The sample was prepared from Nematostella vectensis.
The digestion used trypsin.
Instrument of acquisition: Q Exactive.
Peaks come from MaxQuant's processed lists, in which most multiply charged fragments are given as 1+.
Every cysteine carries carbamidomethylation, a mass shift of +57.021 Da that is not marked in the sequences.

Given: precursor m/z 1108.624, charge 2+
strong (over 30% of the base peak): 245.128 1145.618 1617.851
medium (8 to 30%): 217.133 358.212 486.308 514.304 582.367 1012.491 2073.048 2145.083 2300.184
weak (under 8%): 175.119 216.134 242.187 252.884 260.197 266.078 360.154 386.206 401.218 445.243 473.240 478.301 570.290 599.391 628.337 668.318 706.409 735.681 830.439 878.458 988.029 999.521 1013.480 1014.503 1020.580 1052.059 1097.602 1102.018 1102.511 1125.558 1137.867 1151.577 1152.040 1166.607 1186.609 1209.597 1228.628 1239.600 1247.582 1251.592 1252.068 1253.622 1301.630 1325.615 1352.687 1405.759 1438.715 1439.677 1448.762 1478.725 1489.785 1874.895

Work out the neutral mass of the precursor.
2215.233 Da, obtained as 2 × (m/z − 1.00728).

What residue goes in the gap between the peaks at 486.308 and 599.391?
The interval measures 113.083 and matches leucine or isoleucine (L/I), residue mass 113.084.

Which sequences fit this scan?
LKPFIPDFIPAVGDIDAFIK
Reliability: 99%
Competing matches: nothing close

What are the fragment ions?
217.133 is int(PF-CO), 242.187 is b_2, 245.128 is int(PF), 260.197 is y_2, 358.212 is int(PFI), 360.154 is int(PDF), 473.240 is int(FIPD), 478.301 is y_4, 486.308 is b_4, 570.290 is int(PFIPD), 582.367 is b_5-NH3, 599.391 is b_5, 706.409 is y_6, 878.458 is y_8, 988.029 is y_18++, 1145.618 is y_11, 1405.759 is y_13, 1617.851 is y_15

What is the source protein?
Intraflagellar transport protein 46 homolog (NEMVEDRAFT_v1g174974, A7SW83), residues 120 to 139.

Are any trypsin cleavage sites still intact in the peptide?
There are none.

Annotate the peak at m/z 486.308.
That's b_4 at m/z 486.308, in other words the first 4 residues (LKPF), charge 1+.